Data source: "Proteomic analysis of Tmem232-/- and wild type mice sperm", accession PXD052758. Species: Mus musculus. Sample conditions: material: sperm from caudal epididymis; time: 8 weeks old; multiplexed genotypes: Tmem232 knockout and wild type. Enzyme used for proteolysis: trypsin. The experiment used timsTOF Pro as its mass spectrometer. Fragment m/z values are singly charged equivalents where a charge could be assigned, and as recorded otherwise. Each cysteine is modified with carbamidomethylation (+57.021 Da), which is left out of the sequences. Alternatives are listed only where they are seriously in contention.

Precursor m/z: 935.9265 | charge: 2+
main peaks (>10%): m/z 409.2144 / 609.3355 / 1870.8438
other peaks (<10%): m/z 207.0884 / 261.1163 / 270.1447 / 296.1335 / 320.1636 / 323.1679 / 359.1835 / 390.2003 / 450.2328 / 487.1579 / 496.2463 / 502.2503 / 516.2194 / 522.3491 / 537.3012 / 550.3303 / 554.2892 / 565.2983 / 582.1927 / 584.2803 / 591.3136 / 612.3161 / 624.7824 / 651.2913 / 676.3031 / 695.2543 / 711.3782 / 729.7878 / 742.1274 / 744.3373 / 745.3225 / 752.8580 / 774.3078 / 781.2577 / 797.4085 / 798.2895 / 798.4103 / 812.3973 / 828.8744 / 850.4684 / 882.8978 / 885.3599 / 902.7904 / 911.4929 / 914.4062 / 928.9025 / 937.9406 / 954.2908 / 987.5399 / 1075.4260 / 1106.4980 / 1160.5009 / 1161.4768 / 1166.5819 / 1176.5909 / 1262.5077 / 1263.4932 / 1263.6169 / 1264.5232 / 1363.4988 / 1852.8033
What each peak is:
1870.8438,precursor
409.2144,b4
609.3355,b6
591.3136,b6-H2O
496.2463,b5
296.1335,b3
1161.4768,y9
390.2003,b8-H2O(2+)
1262.5077,y10
207.0884,b2-H2O
781.2577,y6-NH3
798.2895,y6
797.4085,b8
Potential peptides:
#1 HSAISLTSLYTDSCCR - 0.90
Share of listed intensity explained: 56%; Bond coverage: 7 of 15; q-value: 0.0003; Taxon: Mus musculus; Observed mass: 1869.838 Da; Residues whose order the peaks leave open: H1-A3, L9-Y10, T11-R16